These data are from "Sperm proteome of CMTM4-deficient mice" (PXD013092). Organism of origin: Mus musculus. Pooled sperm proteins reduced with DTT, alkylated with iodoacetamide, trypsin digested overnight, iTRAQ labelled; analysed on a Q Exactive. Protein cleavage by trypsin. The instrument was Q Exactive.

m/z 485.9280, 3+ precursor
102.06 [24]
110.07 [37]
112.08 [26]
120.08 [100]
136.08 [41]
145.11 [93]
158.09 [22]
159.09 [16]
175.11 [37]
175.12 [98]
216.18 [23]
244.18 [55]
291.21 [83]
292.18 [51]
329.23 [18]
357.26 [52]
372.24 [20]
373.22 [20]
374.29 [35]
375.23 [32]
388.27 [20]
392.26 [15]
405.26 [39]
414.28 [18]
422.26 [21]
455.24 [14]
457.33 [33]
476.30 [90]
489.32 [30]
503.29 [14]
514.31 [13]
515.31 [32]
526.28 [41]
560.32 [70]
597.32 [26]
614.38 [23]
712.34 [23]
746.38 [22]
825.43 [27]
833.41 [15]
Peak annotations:
- 175.12: y1 +R
- 375.23: y3 +SL
- 503.29: y4 +Q
- 560.32: y5 +G
- 746.38: y7 +GE
- 833.41: y8 +S
- 292.18: b1 +(itraq4)-F
- 405.26: b2 +I
- 476.30: b3 +A
- 158.09: y1-NH3
- 102.06: imm. E
- 120.08: imm. F
- 145.11: tag ion
Peptide candidates:
1. (itraq4)-FIAFSGEGQSLR, probability 0.99
Chemical formula: C63[13C]3H102N17[15N]O19 | Theoretical neutral mass: 1454.7640 Da | Error: -1.2 ppm | Source protein: Ubiquitin recognition factor in ER-associated degradation protein 1 (Ufd1, P70362) | Location: 290-301 | Organism: Mus musculus